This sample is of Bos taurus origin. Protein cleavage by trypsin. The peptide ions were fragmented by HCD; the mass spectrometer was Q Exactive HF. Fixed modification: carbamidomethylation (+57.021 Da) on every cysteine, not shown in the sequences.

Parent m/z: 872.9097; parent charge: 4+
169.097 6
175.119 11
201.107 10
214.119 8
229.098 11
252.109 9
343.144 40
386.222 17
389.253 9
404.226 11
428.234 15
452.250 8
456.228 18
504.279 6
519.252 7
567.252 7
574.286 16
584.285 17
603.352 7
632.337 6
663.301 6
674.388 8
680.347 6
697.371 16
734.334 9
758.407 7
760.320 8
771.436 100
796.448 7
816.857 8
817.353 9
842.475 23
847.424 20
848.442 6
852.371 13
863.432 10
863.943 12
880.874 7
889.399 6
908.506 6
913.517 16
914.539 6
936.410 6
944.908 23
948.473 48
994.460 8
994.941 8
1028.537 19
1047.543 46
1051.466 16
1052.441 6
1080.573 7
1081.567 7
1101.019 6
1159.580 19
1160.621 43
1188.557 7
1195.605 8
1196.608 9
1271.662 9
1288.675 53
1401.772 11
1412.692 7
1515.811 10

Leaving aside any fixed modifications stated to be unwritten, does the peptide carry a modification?
Yes, the peptide carries oxidation on M6.

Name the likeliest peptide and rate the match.
NHEEEM(ox)KEFSNQLAGQVNVEMDAAPAVDLTR - near certain

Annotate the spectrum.
175.12 y1; 252.11 b2; 386.22 y7^2+; 389.25 y3; 504.28 y4; 603.35 y5; 663.30 b17^3+; 674.39 y6; 734.33 b19^3+; 760.32 b12^2+; 771.44 y7; 816.86 b13^2+; 817.35 b13^2+ isotope; 842.48 y8; 852.37 b14^2+; 880.87 b15^2+; 913.52 y9; 936.41 b16-17^2+; 944.91 b16^2+; 994.46 b17^2+; 1028.54 y10; 1051.47 b18^2+; 1101.02 b19^2+; 1159.58 y11

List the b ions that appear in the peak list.
b2, b12, b13, b14, b15, b16, b17, b18 and b19.

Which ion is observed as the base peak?
The peak at m/z 771.436 is y7: the last 7 residues (PAVDLTR), charge 1+.